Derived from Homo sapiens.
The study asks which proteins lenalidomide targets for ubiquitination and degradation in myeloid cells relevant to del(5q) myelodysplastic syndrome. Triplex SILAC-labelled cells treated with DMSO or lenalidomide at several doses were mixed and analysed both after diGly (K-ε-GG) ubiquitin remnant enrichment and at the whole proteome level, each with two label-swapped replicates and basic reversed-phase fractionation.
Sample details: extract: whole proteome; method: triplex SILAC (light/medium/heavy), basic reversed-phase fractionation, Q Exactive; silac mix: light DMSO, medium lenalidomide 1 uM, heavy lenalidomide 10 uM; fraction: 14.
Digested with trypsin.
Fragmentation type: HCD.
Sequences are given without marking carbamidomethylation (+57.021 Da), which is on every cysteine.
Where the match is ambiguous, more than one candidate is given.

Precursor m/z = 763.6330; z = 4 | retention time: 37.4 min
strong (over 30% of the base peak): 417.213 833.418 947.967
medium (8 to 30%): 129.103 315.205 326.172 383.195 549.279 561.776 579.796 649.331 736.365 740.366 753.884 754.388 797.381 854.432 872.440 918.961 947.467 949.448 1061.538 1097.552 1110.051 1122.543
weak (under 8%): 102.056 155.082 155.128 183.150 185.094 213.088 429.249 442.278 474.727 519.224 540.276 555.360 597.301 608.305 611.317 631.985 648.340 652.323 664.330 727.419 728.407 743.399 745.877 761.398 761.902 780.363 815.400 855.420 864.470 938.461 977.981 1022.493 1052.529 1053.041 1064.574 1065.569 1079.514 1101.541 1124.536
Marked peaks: 315.205 y3+ +PAK | 429.249 y4+ +N | 649.331 y6+ +GY | 736.365 y7+ +S | 833.418 y8+ +P | 417.213 y8++ | 474.727 y9++ +D | 1061.538 y10+ +L | 579.796 y11++ +P | 608.305 y12++ +G | 977.981 y20++ | 652.323 y20+++ | 743.399 b6+ | 872.440 b7+ +E | 1097.552 b10+ +PGA | 549.279 b10++ | 854.432 b17++ | 918.961 b18++ +E | 947.467 b19++ +G | 631.985 b19+++ | 664.330 b20+++ +P | 1052.529 b21++ +L | 1110.051 b22++ +D | 740.366 b22+++ | 129.103 y1-H2O+ | 815.400 y8-H2O+ | 855.420 b7-NH3+ | 540.276 b10-H2O++ | 745.877 b14-H2O++ | 938.461 b19-H2O++ | 1101.541 b22-NH3++ | 155.082 PG internal | 185.094 PS internal | 213.088 DP internal | 326.172 PLD internal | 383.195 GPLD internal | 519.224 PSGYN internal | 102.056 E immonium | 947.967 b19++ 13C
Candidates, best first:
1) KEVKEEEPGAPGKEGAAEGPLDPSGYNPAK (highly likely)
Mods: none; Calculated monoisotopic mass: 3050.4833 Da; Matched intensity: 75%; Bond coverage: 13 of 29; Organism: Homo sapiens